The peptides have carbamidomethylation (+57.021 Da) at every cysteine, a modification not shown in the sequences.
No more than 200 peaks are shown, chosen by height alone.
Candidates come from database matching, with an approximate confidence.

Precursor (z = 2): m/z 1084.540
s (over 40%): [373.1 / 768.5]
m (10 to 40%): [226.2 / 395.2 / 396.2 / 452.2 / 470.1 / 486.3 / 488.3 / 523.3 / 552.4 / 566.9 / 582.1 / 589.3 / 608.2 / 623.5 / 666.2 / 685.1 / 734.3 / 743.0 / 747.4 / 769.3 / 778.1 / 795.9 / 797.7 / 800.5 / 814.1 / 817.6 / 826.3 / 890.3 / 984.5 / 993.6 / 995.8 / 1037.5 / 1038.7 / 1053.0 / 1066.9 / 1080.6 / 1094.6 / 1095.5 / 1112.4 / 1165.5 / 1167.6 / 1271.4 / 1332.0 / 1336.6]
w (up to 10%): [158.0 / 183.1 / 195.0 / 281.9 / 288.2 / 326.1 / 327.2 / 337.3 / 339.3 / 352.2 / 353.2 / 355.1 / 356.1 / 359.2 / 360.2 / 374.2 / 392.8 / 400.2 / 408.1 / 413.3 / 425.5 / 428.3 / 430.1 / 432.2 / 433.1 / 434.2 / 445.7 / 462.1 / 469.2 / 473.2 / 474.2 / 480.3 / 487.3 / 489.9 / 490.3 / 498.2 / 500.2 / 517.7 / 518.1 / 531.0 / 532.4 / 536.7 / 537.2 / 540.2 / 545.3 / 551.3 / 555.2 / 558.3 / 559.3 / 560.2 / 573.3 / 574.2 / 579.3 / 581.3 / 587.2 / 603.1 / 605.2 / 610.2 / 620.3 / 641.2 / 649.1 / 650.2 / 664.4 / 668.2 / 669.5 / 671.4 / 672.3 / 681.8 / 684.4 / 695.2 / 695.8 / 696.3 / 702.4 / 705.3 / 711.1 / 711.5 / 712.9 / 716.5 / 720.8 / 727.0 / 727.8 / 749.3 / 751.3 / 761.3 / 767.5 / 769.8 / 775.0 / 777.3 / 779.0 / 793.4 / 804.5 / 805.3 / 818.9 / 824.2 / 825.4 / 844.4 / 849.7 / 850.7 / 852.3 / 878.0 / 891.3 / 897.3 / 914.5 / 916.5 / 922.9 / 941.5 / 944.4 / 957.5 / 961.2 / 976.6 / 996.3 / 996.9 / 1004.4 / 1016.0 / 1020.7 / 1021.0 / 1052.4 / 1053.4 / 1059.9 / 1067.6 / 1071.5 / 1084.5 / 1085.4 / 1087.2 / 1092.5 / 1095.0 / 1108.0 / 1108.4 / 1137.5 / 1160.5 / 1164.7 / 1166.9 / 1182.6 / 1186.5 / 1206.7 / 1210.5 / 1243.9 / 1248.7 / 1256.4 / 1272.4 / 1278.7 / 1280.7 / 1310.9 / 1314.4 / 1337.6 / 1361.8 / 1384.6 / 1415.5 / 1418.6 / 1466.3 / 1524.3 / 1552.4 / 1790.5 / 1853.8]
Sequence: IPQM[Oxidation]TVM[Oxidation]GIAGPGDPLANPEK
Confidence: confident
PTMs: oxidation on M4 and oxidation on M7
Monoisotopic mass: 2167.0653 Da
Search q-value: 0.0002
Stretches of unproven order: I1-Q3, V6-G8, P12-D14, A17-N18, P19-K21
Fragment assignments:
183.1 a2
339.3 b3
373.1 y3
374.2 y3 isotope
469.2 y4-H2O or b4-NH3
486.3 b4
540.2 y5-H2O
558.3 y5
587.2 b5
671.4 y6
672.3 y6 isotope
768.5 y7
769.3 y7 isotope
805.3 a7
890.3 b8
891.3 b8 isotope
1037.5 y10
1094.6 y11
1165.5 y12
1210.5 b12-H2O
1278.7 y13

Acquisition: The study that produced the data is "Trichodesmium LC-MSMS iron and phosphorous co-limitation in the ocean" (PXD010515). The sample analysed here came from Trichodesmium erythraeum IMS101. Recorded for this sample: strain: IMS101. Protease for the digest: trypsin. What were the spectra measured on? Orbitrap Fusion. MS2 resolution: low (0.5 m/z tolerance).